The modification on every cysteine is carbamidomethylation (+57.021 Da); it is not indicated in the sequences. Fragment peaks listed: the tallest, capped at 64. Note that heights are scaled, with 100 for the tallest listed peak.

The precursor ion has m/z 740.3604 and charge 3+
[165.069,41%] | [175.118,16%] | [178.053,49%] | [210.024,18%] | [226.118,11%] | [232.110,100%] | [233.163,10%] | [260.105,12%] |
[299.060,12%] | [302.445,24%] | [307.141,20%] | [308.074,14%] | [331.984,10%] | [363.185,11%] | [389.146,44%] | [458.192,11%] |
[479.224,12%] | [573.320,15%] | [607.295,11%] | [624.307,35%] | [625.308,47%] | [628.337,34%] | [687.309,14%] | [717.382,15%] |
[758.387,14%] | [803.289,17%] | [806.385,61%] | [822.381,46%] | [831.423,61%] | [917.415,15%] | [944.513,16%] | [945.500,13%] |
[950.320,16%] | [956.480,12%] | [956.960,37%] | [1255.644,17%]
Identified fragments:
ion	m/z
a2+	232.110
y8+	831.423
b3+	389.146
y12++	628.337
y12+	1255.644
y9+	944.513
y7+	717.382
y5+	573.320
b2+	260.105
y3+	363.185
Plausible peptides:
1. CVEISCKSPDVINGSPISQ(+0.98)K | 0.85
Calculated mass: 2218.0610 Da | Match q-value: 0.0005 | Source protein: Complement factor H (CFH, P08603) | Position in protein: 205-224 | Taxon: Homo sapiens | Measured neutral mass: 2218.059 Da

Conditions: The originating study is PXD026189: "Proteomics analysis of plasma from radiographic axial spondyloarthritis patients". The sample was taken from Homo sapiens. Conditions of this sample: material: depleted plasma; treatment: adalimumab; clinical group: axial spondyloarthritis, responder. Cleaved with trypsin. MS/MS acquired on Q Exactive HF.